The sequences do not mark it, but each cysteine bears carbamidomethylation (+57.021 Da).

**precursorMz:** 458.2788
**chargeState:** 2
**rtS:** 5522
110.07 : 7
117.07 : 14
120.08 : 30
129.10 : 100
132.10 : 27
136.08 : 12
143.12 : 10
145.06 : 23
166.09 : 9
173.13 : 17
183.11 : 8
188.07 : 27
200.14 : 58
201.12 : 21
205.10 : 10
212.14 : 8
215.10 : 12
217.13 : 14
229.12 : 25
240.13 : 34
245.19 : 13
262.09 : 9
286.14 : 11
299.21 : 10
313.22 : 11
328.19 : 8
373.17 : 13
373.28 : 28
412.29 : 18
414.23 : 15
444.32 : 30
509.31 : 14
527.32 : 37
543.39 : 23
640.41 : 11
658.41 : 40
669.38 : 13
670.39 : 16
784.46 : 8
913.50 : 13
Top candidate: GSLDVAKLL (prob. 0.99)
Molecular formula: C41H74N10O13 | Error: -0.7 ppm | Matched intensity: 42% | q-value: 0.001 | Protein: Ankyrin-2 (ANK2, Q01484) | Position in protein: 574-582 | Neutral mass: 914.543 Da | Order not fixed by the main ion series: G1-S2
Ions assigned:
117.07: a2
132.10: y1
145.06: b2
240.13: b3-H2O
245.19: y2
286.14: internal DVA
299.21: internal VAK
313.22: internal AKL
328.19: internal LDV
373.17: b4
373.28: y3
412.29: internal VAKL
414.23: internal DVAK
444.32: y4
543.39: y5
640.41: y6-H2O
658.41: y6
784.46: b8

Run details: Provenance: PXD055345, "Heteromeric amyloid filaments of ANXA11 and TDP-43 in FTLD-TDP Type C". The sample is from Homo sapiens. The sample: material: prefrontal cortex, sarkosyl-insoluble filament extract; clinical group: FTLD-TDP type C; extract: sarkosyl-insoluble, chymotrypsin digest; fraction: 3. The proteins were cleaved with chymotrypsin. Instrument used: Q Exactive Plus. Fragmentation used: HCD.